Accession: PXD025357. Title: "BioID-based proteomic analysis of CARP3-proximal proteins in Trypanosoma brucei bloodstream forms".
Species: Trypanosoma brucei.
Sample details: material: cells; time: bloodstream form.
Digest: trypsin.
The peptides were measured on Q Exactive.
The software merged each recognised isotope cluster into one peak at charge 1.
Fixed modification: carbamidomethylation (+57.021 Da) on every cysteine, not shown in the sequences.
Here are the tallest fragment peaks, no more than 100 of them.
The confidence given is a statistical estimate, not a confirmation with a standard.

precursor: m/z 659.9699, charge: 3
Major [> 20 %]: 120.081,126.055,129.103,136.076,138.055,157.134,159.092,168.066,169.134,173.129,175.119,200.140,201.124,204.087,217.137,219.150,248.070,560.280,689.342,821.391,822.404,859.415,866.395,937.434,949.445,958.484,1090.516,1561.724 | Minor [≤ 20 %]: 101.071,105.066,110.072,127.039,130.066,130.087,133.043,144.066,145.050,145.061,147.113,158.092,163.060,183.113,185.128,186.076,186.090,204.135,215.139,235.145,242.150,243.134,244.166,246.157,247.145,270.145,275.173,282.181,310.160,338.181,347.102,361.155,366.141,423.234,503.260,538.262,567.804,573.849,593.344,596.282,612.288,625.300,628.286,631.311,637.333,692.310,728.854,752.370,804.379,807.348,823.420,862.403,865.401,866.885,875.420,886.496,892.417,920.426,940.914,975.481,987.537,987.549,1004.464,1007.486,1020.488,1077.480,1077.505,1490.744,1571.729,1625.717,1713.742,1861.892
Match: VFCDAINHTIDGGASDASK (90%)
Modified residues: only the fixed ones | Formula: C82H128N24O31S | Calculated monoisotopic mass: 1976.8898 Da | Precursor mass error: -1.0 ppm | Cleavages seen: 6 of 18 | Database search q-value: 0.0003 | Protein's organism: Trypanosoma brucei | Observed mass: 1976.888 Da | Order taken from the database: V1-F2, A5-T9, D11-S18
Labelled peaks: 147.113 = y1, 807.348 = y9, 920.426 = y10, 728.854 = y15++, 1571.729 = y16, 247.145 = b2, 129.103 = y1-H2O, 130.087 = y1-NH3, 628.286 = y13-NH3++, 1713.742 = y17-H2O, 219.150 = a2, 110.072 = immonium H, 120.081 = immonium F, 133.043 = immonium C(cam)